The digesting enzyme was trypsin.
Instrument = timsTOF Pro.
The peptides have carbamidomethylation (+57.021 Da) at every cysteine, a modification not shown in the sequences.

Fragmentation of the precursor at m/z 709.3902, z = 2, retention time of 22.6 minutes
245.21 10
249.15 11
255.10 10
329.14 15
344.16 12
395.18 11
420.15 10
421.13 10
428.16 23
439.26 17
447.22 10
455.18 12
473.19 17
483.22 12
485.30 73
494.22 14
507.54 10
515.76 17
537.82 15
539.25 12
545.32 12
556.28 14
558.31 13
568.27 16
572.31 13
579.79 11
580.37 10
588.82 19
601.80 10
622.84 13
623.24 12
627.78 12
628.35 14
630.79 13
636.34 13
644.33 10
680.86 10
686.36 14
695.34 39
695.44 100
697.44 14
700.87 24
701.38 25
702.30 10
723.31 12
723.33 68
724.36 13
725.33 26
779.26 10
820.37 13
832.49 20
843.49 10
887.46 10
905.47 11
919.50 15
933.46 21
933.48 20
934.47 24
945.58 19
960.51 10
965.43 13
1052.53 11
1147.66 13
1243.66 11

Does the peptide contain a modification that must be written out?
The answer is no.

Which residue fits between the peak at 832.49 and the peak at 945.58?
Gap 113.09: leucine or isoleucine (L/I), residue mass 113.08.

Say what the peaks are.
255.10 = b3-H2O, 344.16 = b4, 455.18 = b5-H2O, 473.19 = b5, 485.30 = y4, 515.76 = b10++, 537.82 = y9++, 568.27 = b6-H2O, 579.79 = b11++, 628.35 = y11-H2O++, 636.34 = b12++, 680.86 = y12++, 695.34 = a7, 695.44 = y6, 700.87 = p-NH3++, 723.33 = b7, 832.49 = y7, 905.47 = a9, 933.48 = b9, 945.58 = y8

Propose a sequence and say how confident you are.
#1 GSQAELHPLPQLK (confidence 0.99)

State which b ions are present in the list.
b4, b5, b7, b9, b10, b11 and b12.